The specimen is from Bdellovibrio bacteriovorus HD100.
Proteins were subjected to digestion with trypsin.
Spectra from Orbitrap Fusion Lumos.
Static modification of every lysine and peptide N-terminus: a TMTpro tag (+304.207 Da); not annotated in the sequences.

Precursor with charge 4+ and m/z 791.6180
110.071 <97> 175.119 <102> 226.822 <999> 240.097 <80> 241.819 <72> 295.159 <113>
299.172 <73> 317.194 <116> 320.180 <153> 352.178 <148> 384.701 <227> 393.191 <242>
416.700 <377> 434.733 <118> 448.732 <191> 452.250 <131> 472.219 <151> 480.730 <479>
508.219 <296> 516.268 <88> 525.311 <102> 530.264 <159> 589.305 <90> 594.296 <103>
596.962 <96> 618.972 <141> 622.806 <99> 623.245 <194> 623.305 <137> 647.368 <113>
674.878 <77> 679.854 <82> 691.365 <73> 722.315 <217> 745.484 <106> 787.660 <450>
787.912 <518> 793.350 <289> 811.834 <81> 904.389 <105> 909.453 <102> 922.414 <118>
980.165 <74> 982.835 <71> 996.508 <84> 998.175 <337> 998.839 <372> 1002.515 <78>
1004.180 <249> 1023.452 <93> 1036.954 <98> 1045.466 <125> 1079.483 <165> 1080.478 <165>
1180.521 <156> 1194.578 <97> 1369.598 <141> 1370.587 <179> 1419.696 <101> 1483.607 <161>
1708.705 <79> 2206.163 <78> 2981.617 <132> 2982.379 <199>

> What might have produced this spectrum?
M(ox)HNEQVQGLVSHDGMTGTQAVDDMSR
How sure: 0.99
Also possible: none in contention

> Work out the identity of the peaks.
480.73 is b5++, 416.70 is b4++, 508.22 is y4, 793.35 is y7, 393.19 is y3, 722.32 is y6, 623.25 is y5, 1080.48 is y10 iso1, 1079.48 is y10, 1483.61 is y14, 530.26 is b6++, 1180.52 is y11, 472.22 is b5-NH3++, 352.18 is b3++, 623.31 is b8++ iso1, 452.25 is b1, 295.16 is b2++, 904.39 is y8-NH3, 594.30 is b7++, 525.31 is b2-CH4SO, 175.12 is y1, 622.81 is b8++, 110.07 is imm(H), 589.31 is b2, 299.17 is internal QGL

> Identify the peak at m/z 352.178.
The peak at m/z 352.178 is assigned to b3++, which represents the first 3 residues (MHN), charge 2+.